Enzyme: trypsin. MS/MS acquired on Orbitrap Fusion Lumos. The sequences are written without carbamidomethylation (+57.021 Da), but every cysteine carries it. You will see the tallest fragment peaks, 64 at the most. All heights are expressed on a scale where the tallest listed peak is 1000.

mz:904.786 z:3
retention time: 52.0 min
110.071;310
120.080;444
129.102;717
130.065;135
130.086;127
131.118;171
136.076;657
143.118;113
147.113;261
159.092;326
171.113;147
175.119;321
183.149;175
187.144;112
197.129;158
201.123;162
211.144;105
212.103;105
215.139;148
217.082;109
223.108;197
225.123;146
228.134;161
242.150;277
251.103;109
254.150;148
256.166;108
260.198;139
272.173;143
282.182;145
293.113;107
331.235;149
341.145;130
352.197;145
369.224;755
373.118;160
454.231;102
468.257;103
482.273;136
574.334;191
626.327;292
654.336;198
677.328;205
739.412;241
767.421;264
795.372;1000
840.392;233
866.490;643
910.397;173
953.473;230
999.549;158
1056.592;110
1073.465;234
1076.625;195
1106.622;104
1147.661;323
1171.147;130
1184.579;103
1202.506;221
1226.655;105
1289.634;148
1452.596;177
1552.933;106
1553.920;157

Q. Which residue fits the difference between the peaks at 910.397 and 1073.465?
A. Delta = 163.068; match: tyrosine (Y) (residue mass 163.063).

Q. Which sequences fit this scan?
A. LQQFHIVPLAISYEYDPCDYLK
Confidence in the match: confident, 99%

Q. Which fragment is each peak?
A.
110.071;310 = imm. H
120.080;444 = imm. F
129.102;717 = y1-H2O
130.065;135 = none
130.086;127 = y1-NH3
131.118;171 = none
136.076;657 = imm. Y
143.118;113 = none
147.113;261 = y1
159.092;326 = none
171.113;147 = none
175.119;321 = none
183.149;175 = int. PL-CO
187.144;112 = none
197.129;158 = int. VP
201.123;162 = int. IS
211.144;105 = int. PL
212.103;105 = none
215.139;148 = none
217.082;109 = none
223.108;197 = int. SY-CO
225.123;146 = b2-NH3
228.134;161 = none
242.150;277 = b2
251.103;109 = int. SY
254.150;148 = none
256.166;108 = none
260.198;139 = y2
272.173;143 = none
282.182;145 = int. PLA
293.113;107 = int. YE
331.235;149 = none
341.145;130 = y5-NH3 2+
352.197;145 = b3-H2O
369.224;755 = none
373.118;160 = int. DPC
454.231;102 = none
468.257;103 = none
482.273;136 = b8 2+
574.334;191 = b10 2+
626.327;292 = none
654.336;198 = b5
677.328;205 = none
739.412;241 = none
767.421;264 = b6
795.372;1000 = y6
840.392;233 = none
866.490;643 = b7
910.397;173 = y7
953.473;230 = none
999.549;158 = none
1056.592;110 = none
1073.465;234 = y8
1076.625;195 = b9
1106.622;104 = none
1147.661;323 = b10
1171.147;130 = none
1184.579;103 = none
1202.506;221 = y9
1226.655;105 = none
1289.634;148 = none
1452.596;177 = y11
1552.933;106 = none
1553.920;157 = none